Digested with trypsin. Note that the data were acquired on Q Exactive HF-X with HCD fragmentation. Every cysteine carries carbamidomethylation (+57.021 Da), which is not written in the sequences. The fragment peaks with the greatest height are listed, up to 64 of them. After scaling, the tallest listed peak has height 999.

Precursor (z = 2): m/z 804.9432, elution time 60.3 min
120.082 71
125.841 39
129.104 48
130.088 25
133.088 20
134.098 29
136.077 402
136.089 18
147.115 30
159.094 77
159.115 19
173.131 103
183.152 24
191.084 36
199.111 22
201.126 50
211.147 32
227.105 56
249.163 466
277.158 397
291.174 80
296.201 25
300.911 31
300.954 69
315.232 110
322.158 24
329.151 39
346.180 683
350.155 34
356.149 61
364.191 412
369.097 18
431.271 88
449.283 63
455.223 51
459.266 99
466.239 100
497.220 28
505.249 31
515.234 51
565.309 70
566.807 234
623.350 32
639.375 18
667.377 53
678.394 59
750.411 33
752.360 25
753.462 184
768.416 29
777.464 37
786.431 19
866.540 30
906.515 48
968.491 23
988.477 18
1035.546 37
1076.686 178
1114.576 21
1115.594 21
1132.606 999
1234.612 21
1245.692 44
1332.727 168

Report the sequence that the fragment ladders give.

The neutral mass calculated from the precursor m/z 804.9432 and charge 2+ is 1607.872 Da.

Starting from water plus a proton (19.018), the y series reads from the C-terminus:
y1 147.115: +128.097 = K
y? 466.239: +319.124 = an unassigned stretch
y? 565.309: +99.070 = V
y? 678.394: +113.085 = L/I
y? 777.464: +99.070 = V
y? 906.515: +129.051 = E
y? 1035.546: +129.031 = E
y? 1132.606: +97.060 = P
y? 1245.692: +113.086 = L/I
y? 1332.727: +87.035 = S
From the last y ion up to MH+: 276.15 = tentatively L/I + Y, order unknown

b ions in order from the N-terminus, measured from a proton (1.007):
b2 277.158: +276.151 = tentatively L/I + Y, order unknown
b3 364.191: +87.033 = S

Combined: <gap 276.151>SLPEEVLV<gap 319.124>K. These steps give only the mass of each gap. Each L may be isoleucine.

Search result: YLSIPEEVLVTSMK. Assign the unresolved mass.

276.151 Da is YL, whose residues add up to 276.147.
319.124 Da is TSM, whose residues add up to 319.120.
Its calculated mass is 1607.848 Da, and the precursor gives 1607.872.

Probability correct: 99%
Labelled peaks: 129.104 (y1-H2O), 130.088 (y1-NH3), 136.077 (Imm-Y), 147.115 (y1), 173.131 (int LS-CO), 183.152 (int IP-CO), 199.111 (int PE-CO), 201.126 (int LS), 211.147 (int IP), 227.105 (int PE), 249.163 (a2), 277.158 (b2), 346.180 (b3-H2O), 356.149 (int PEE), 364.191 (b3), 455.223 (int PEEV), 459.266 (b4-H2O), 466.239 (y4), 565.309 (y5), 566.807 (y10++), 623.350 (y11++), 667.377 (int PEEVLV), 678.394 (y6), 777.464 (y7), 906.515 (y8), 1035.546 (y9), 1132.606 (y10), 1245.692 (y11), 1332.727 (y12)